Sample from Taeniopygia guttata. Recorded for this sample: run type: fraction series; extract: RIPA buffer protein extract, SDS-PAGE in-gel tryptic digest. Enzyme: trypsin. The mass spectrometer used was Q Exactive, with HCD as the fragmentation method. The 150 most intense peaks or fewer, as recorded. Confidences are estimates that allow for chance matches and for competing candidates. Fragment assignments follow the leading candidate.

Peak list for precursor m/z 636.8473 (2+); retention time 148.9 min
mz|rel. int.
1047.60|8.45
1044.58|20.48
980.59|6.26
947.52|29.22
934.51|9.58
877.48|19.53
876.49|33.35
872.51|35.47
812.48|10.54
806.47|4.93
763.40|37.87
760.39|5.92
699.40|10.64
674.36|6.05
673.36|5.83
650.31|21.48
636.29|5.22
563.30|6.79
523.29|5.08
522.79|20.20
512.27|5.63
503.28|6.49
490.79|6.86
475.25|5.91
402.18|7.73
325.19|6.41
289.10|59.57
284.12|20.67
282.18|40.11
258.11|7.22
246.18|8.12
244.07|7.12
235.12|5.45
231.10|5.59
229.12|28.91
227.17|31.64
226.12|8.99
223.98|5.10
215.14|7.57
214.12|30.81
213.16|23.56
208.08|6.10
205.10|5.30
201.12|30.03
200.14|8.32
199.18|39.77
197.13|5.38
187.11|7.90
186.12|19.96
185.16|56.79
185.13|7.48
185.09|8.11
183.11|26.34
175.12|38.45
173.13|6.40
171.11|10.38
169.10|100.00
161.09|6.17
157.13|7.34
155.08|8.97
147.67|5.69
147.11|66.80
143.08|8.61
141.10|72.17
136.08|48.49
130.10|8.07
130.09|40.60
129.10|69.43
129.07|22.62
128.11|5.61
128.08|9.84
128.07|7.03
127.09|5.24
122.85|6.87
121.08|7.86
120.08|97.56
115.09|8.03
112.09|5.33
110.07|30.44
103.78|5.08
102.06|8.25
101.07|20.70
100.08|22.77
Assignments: 101.07 [imm. Q]; 102.06 [imm. E]; 129.10 [y1-H2O]; 130.09 [y1-NH3]; 147.11 [y1]; 201.12 [a2]; 229.12 [b2]; 246.18 [y2]; 282.18 [internal-PAL]; 284.12 [internal-DPA]; 490.79 [y9-CH4SO 2+]; 503.28 [y4]; 522.79 [y9 2+]; 523.29 [y9 2+ M+1]; 650.31 [y5]; 699.40 [y6-CH4SO]; 763.40 [y6]; 876.49 [y7]; 877.48 [y7 M+1]; 947.52 [y8]; 1044.58 [y9]
Candidate: LDPALIM[+15.9949]EQVK, 0.99
Modified residues: oxidation on M7; Formula: C56H97N13O18S; Calculated monoisotopic mass: 1271.6795 Da; Precursor mass error: +0.4 ppm; Share of listed intensity explained: 34%; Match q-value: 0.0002; Source protein: Translocase of inner mitochondrial membrane 13 (TIMM13, A0A674GTT5); Location: 226-236; Observed mass: 1271.680 Da; Residues the ladder does not order: L1-D2, E8-Q9